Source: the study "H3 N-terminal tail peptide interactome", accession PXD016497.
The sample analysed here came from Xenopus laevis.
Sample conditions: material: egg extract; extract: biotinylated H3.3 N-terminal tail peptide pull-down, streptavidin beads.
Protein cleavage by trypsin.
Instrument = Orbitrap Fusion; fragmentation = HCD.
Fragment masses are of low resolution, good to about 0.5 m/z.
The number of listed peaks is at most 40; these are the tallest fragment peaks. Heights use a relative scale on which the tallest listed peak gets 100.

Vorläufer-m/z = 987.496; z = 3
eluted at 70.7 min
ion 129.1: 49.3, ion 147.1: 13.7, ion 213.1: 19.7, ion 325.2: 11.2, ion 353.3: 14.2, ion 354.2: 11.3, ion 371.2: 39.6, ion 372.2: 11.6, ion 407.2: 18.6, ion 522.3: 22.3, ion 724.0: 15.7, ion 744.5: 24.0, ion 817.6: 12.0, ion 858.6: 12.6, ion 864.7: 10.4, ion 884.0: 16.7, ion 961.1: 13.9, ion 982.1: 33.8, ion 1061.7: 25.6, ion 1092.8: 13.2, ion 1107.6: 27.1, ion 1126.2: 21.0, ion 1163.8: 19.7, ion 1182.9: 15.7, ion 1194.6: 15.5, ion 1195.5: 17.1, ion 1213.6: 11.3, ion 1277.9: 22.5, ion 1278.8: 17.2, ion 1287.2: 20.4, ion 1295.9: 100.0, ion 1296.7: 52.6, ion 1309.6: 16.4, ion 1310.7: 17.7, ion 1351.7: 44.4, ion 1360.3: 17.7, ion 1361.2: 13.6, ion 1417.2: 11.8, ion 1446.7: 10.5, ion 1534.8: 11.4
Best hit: KIEPELESDATITSHDSSTNGLIDFIK (confidence 0.99)
Chemical formula: C128H206N32O48
Calculated monoisotopic mass: 2959.4662 Da
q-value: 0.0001
Source protein: Glucose-6-phosphate isomerase (gpi.L, A0A1L8GL32)
Location: 523-549
Organism: Xenopus laevis
Residues whose order the peaks leave open: K1-I2, P4-E5, S8-T11, I12-S14, S18-L22, F25-I26
Peak labels: y1 147.1; y3 407.2; y4 522.3; y10 1107.6; y11 1194.6; y12 1309.6; y13 1446.7; y13^2 724.0; y20^2 1061.7; y21^2 1126.2; y22^2 1182.9; y24^2 1295.9; y25^2 1360.3; b3 371.2; b11 1213.6; b16^2 884.0; b22^2 1163.8; b24^2 1277.9; y1-H2O 129.1; b3-H2O 353.3; b11-H2O 1195.5; b15-H2O^2 or y15^2 817.6; b3 M+1 372.2